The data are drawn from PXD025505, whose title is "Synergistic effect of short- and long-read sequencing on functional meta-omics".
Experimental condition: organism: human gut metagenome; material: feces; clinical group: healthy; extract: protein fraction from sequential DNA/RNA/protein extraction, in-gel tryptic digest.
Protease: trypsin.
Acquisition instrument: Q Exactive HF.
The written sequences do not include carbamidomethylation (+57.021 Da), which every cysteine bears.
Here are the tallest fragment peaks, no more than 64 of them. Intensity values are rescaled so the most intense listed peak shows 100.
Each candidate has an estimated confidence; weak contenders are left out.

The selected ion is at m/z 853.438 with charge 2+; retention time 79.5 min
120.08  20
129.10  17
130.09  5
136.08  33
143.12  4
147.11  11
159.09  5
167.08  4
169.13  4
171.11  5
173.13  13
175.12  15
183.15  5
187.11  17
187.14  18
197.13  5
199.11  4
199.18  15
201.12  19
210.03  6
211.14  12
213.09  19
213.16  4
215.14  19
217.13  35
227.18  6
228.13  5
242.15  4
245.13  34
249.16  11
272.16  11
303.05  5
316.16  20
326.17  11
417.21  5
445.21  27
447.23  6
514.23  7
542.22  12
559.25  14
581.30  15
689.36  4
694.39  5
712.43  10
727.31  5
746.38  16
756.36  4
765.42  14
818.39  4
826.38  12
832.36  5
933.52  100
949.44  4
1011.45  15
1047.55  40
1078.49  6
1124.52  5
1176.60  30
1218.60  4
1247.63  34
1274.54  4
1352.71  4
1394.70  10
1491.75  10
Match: DVPFAENPAAIYAATR, probability 0.90
Matched intensity: 58%
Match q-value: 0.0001
Assignments: Imm-F at 120.08 | Imm-Y at 136.08 | internal VP-CO at 169.13 | y1 at 175.12 | a2 at 187.11 | internal VP at 197.13 | internal PF-CO at 217.13 | internal PF at 245.13 | internal PFA at 316.16 | internal PFAE at 445.21 | internal PFAEN at 559.25 | y5 at 581.30 | y6 at 694.39 | y14++ at 746.38 | y7 at 765.42 | y9 at 933.52 | y10 at 1047.55 | y11 at 1176.60 | y12 at 1247.63 | y13 at 1394.70 | y14 at 1491.75